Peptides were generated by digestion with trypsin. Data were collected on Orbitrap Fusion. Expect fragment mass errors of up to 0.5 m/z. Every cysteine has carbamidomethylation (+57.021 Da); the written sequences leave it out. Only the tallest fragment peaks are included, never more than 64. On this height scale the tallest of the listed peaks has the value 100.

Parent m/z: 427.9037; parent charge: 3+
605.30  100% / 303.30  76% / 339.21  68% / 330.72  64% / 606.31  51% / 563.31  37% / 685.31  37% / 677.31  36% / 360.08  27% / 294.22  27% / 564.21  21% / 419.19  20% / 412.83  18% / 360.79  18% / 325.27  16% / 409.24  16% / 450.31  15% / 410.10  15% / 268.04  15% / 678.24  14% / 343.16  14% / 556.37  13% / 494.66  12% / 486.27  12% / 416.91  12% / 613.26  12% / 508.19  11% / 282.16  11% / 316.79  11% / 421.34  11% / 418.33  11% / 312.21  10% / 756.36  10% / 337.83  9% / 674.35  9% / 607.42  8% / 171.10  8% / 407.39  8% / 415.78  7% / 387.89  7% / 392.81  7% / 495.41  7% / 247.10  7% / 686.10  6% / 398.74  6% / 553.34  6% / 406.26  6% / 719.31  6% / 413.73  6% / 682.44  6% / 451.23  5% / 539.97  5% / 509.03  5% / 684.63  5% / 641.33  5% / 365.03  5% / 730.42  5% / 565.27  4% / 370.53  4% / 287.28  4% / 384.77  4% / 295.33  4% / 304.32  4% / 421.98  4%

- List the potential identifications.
  VHAAALNPVDFK 99%

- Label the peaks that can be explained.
  282.16 is b6++, 294.22 is y2, 303.30 is y5++, 339.21 is b7++, 360.08 is y6++, 387.89 is b8++, 409.24 is y3, 416.91 is y7++, 450.31 is b5, 451.23 is b5 isotope, 494.66 is b10++, 508.19 is y4, 509.03 is y4 isotope, 563.31 is b6, 605.30 is y5, 606.31 is y5 isotope, 677.31 is b7, 678.24 is b7 isotope, 719.31 is y6

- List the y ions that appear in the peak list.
  y2, y3, y4, y5, y6 and y7.

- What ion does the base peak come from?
  At m/z 605.30 the ion is y5, which denotes the last 5 residues (PVDFK), charge 1+.

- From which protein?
  Enoyl reductase (ER) domain-containing protein (KP509_05G034600, A0A8T2UMV8), residues 123 to 134.